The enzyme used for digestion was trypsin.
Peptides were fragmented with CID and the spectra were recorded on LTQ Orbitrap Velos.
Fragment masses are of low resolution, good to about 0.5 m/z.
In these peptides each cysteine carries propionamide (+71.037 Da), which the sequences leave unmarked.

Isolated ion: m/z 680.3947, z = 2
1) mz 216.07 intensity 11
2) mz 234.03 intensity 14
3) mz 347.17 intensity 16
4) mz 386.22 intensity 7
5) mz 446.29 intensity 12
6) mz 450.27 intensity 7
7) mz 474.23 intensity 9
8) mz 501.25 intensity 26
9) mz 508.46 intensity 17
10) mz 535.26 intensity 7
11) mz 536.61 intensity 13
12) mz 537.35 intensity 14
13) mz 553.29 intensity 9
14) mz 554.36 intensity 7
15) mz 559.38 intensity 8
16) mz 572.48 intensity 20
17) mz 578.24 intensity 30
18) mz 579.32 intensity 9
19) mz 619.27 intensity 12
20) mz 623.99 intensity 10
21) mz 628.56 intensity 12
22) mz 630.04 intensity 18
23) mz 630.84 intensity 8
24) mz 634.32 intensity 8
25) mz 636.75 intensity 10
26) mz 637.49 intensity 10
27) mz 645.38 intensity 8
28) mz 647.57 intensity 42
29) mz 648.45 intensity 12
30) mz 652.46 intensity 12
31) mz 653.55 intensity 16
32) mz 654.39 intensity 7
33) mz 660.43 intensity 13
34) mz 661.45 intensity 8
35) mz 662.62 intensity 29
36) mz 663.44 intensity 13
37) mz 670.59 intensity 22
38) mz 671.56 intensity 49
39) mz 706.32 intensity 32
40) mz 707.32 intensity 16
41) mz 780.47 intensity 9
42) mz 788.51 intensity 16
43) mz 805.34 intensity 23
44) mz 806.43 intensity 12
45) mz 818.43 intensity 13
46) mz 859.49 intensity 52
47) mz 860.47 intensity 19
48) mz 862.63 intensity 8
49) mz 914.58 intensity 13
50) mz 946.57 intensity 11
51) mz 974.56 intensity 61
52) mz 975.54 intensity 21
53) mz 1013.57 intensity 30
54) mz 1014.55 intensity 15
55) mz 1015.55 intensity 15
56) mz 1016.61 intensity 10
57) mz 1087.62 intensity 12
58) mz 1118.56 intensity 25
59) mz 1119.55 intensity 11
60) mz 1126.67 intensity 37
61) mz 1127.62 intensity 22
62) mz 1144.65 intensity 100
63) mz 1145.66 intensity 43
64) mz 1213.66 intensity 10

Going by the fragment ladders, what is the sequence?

For the precursor at m/z 680.3947 in charge state 2+, the neutral mass is 1358.775 Da.

Starting from water plus a proton (19.018), the y series reads from the C-terminus:
y2 234.03: +215.01 = a gap, perhaps K/Q + S, or N + T
y3 347.17: +113.14 = L/I
y4 446.29: +99.12 = V
y5 559.38: +113.09 = L/I
y6 660.43: +101.05 = T
y7 788.51: +128.08 = K/Q
y8 859.49: +70.98 = A
y9 974.56: +115.07 = D
y10 1087.62: +113.06 = L/I
y11 1144.65: +57.03 = G
Delta (MH+ - last y): 215.13 = a gap, perhaps K/Q + S, or N + T

In the b series, reading runs from the N-terminus and begins at a proton (1.007):
b2 216.07: +215.06 = a gap, perhaps K/Q + S, or N + T
b4 386.22: +170.15 = a gap, perhaps A + V, or G + L/I
b5 501.25: +115.03 = D
b ion 914.58: +413.33 = an unresolved gap
b ion 1013.57: +98.99 = V
b ion 1126.67: +113.10 = L/I
b ion 1213.66: +86.99 = S
The whole peptide (MH+ - H2O) lies 128.11 above the last b ion, matching K/Q

Reading, N- to C-terminus: <gap 215.06>GLDA(K/Q)TLVLS(K/Q) (unresolved stretches are given as masses). L stands for leucine or isoleucine, which have the same mass.

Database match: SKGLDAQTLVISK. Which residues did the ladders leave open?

215.06 = SK (calculated 215.127)
The peptide's calculated mass is 1358.777 Da.

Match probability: 99%
Peaks accounted for: 216.07 -> b2+; 234.03 -> y2+; 347.17 -> y3+; 386.22 -> b4+; 446.29 -> y4+; 501.25 -> b5+; 535.26 -> y10-H2O++; 559.38 -> y5+; 660.43 -> y6+; 671.56 -> p-H2O++; 788.51 -> y7+; 859.49 -> y8+; 860.47 -> y8+ isotope; 914.58 -> b9+; 974.56 -> y9+; 975.54 -> y9+ isotope; 1013.57 -> b10+; 1014.55 -> b10+ isotope; 1087.62 -> y10+; 1126.67 -> b11+; 1144.65 -> y11+; 1145.66 -> y11+ isotope; 1213.66 -> b12+